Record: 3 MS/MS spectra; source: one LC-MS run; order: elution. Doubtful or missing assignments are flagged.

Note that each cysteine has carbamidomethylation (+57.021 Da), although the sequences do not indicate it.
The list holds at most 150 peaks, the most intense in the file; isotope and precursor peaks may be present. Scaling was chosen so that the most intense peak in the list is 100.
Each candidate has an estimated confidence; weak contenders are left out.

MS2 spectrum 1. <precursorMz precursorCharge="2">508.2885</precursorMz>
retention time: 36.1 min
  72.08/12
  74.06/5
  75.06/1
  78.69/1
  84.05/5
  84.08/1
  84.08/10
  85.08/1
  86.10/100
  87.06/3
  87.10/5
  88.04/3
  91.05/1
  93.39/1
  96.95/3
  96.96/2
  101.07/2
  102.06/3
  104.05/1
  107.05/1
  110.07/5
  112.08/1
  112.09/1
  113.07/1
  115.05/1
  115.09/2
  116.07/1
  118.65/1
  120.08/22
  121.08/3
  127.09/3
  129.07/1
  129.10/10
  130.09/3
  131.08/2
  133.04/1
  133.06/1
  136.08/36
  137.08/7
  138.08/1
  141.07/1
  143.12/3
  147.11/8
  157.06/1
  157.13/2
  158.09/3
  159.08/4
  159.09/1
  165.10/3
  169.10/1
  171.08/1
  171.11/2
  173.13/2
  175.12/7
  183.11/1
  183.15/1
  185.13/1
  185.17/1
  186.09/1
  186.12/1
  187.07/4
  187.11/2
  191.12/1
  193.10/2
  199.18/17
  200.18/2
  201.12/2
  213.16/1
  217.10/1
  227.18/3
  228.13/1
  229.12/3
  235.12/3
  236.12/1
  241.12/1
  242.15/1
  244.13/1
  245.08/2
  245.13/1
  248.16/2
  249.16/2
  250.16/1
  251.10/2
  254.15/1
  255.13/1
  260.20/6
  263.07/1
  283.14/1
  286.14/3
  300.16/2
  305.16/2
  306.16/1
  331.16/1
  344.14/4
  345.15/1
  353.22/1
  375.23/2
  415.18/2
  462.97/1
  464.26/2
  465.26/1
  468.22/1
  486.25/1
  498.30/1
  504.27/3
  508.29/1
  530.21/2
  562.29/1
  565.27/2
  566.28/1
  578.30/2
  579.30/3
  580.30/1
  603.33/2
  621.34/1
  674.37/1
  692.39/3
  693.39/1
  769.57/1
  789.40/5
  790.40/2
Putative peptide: LLDAVEDLK
Assignment confidence: high
Other possibilities: none
Peak assignments: imm(V) = 72.08; imm(E-H2O) = 84.05; imm(K-NH3) = 84.08; imm(K-NH3) isotope = 85.08; imm(L/I) = 86.10; imm(L/I) isotope = 87.10; imm(D) = 88.04; imm(E) = 102.06; y1-H2O = 129.10; y1-NH3 = 130.09; internal AV-CO = 143.12; y1 = 147.11; internal DA-CO = 159.08; internal AV = 171.11; internal DA = 187.07; a2 = 199.18; a2 isotope = 200.18; internal LD-CO = 201.12; b2 = 227.18; internal LD = 229.12; internal ED = 245.08; y2 = 260.20; internal DAV = 286.14; internal LDA = 300.16; internal VED = 344.14; y3 = 375.23; internal DAVE = 415.18; y4-H2O = 486.25; y4 = 504.27; parent²⁺ = 508.29; y5 = 603.33; y6 = 674.37; y7 = 789.40; y7 isotope = 790.40

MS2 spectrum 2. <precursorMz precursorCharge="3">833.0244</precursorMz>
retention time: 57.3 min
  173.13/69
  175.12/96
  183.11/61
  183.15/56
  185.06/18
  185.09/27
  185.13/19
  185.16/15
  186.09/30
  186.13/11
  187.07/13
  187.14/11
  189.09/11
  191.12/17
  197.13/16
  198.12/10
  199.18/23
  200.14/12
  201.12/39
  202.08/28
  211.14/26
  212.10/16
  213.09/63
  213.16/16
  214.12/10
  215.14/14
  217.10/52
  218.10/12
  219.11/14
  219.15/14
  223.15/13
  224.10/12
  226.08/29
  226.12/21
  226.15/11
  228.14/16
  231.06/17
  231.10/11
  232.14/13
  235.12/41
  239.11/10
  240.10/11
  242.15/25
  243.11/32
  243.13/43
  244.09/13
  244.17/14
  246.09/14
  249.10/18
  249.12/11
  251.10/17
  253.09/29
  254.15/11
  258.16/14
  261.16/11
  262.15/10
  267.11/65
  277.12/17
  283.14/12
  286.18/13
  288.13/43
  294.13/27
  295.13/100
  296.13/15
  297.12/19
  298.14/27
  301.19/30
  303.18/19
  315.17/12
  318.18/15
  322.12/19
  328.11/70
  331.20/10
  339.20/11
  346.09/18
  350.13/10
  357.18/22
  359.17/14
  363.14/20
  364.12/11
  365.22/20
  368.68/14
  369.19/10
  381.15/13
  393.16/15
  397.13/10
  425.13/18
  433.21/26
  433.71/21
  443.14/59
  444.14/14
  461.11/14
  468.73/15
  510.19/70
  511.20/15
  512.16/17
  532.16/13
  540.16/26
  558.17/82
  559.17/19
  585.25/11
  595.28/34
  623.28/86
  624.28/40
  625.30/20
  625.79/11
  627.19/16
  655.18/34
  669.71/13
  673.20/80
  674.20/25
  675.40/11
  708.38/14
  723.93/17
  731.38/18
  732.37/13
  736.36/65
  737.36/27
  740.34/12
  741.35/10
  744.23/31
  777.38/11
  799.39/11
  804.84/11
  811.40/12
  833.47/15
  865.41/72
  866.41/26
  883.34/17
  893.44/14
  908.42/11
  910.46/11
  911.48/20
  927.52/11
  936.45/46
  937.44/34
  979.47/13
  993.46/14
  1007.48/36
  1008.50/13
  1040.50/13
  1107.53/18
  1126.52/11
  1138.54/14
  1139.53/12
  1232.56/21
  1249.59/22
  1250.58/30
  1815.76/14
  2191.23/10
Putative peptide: HENEILEAANQPLPDDDDDAFE
Assignment confidence: low
Other possibilities: HENEIIEAANQPLPDDDDDAFE [low]
Mass alone cannot separate the I and L versions.
Peak assignments (first sequence): a2 = 239.11; b2-H2O = 249.10; b2 = 267.11; y2-H2O = 277.12; y2 = 295.13; y2 isotope = 296.13; internal PDD = 328.11; internal QPL = 339.20; internal DDD = 346.09; internal NEI = 357.18; b3-H2O = 363.14; b3-NH3 = 364.12; b6²⁺ = 368.68; b6²⁺ isotope = 369.19; b3 = 381.15; b7²⁺ = 433.21; b7²⁺ isotope = 433.71; internal PDDD = 443.14; internal PDDD isotope = 444.14; internal DDDD = 461.11; b8²⁺ = 468.73; b4 = 510.19; b4 isotope = 511.20; internal PDDDD = 558.17; internal PDDDD isotope = 559.17; a5 = 595.28; b5 = 623.28; b5 isotope = 624.28; b11²⁺ = 625.30; internal PDDDDD = 673.20; internal PDDDDD isotope = 674.20; b6 = 736.36; b6 isotope = 737.36; b7 = 865.41; b7 isotope = 866.41; b8 = 936.45; b9 = 1007.48; b11-NH3 = 1232.56; b11 = 1249.59; b11 isotope = 1250.58

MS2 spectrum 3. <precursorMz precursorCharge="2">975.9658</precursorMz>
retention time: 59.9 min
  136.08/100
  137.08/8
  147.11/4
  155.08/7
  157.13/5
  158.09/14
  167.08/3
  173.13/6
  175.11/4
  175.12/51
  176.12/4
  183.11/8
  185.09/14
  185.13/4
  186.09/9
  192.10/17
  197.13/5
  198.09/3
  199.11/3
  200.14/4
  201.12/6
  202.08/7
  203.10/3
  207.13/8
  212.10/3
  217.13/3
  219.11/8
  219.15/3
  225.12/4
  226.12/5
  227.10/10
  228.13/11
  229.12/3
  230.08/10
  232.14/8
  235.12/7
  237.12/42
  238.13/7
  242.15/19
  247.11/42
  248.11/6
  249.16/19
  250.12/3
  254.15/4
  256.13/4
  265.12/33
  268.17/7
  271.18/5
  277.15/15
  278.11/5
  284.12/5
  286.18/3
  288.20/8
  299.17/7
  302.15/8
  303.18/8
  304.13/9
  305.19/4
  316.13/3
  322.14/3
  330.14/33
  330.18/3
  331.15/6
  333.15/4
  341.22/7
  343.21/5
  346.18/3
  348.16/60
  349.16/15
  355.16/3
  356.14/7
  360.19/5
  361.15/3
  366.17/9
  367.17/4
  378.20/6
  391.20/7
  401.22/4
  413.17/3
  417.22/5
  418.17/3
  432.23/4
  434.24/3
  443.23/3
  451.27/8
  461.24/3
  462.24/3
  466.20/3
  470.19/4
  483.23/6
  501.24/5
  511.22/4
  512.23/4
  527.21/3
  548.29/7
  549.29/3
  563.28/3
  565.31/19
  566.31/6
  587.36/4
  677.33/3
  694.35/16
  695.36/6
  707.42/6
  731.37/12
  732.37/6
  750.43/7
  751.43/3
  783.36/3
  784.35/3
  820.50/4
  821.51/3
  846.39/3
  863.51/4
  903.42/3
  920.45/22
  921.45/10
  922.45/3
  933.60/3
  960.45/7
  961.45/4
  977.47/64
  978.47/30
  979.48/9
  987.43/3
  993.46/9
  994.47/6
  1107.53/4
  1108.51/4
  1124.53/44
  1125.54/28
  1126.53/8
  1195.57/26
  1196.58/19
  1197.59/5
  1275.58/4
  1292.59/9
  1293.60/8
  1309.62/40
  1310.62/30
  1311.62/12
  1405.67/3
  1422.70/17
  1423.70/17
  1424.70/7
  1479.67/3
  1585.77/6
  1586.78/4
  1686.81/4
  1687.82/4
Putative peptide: YTTYLNAFGPEENYLR
Assignment confidence: high
Other possibilities: none
Peak assignments: imm(Y) = 136.08; imm(Y) isotope = 137.08; internal GP = 155.08; y1-NH3 = 158.09; y1 = 175.12; y1 isotope = 176.12; internal TT-H2O = 185.09; internal NA = 186.09; internal PE-CO = 199.11; internal LN-CO = 200.14; internal TT = 203.10; internal AF = 219.11; internal PE = 227.10; internal LN = 228.13; a2 = 237.12; a2 isotope = 238.13; b2-H2O = 247.11; b2-H2O isotope = 248.11; internal YL-CO = 249.16; internal NY-CO = 250.12; b2 = 265.12; y2-NH3 = 271.18; internal YL = 277.15; internal NY = 278.11; internal GPE = 284.12; y2 = 288.20; internal LNA = 299.17; internal FGP = 302.15; internal NAF = 333.15; b3-H2O = 348.16; b3-H2O isotope = 349.16; internal PEE = 356.14; internal TYL-H2O = 360.19; b3 = 366.17; b3 isotope = 367.17; internal TYL = 378.20; internal YLN = 391.20; internal GPEE = 413.17; y3-NH3 = 434.24; y3 = 451.27; internal YLNA = 462.24; b4-H2O = 511.22; y4-NH3 = 548.29; y4-NH3 isotope = 549.29; y4 = 565.31; y4 isotope = 566.31; y5-NH3 = 677.33; y5 = 694.35; y5 isotope = 695.36; y7-NH3 = 903.42; y7 = 920.45; y7 isotope = 921.45; y7 2nd isotope = 922.45; y8-NH3 = 960.45; y8-NH3 isotope = 961.45; y9 = 1124.53; y9 isotope = 1125.54; y10 = 1195.57; y10 isotope = 1196.58; y10 2nd isotope = 1197.59; y11-NH3 = 1292.59; y11-NH3 isotope = 1293.60; y11 = 1309.62; y11 isotope = 1310.62; y11 2nd isotope = 1311.62; y12-NH3 = 1405.67; y12 = 1422.70; y12 isotope = 1423.70; y12 2nd isotope = 1424.70; y13 = 1585.77; y14 = 1686.81; y14 isotope = 1687.82

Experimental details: The peptides result from digestion with trypsin. These are HCD spectra.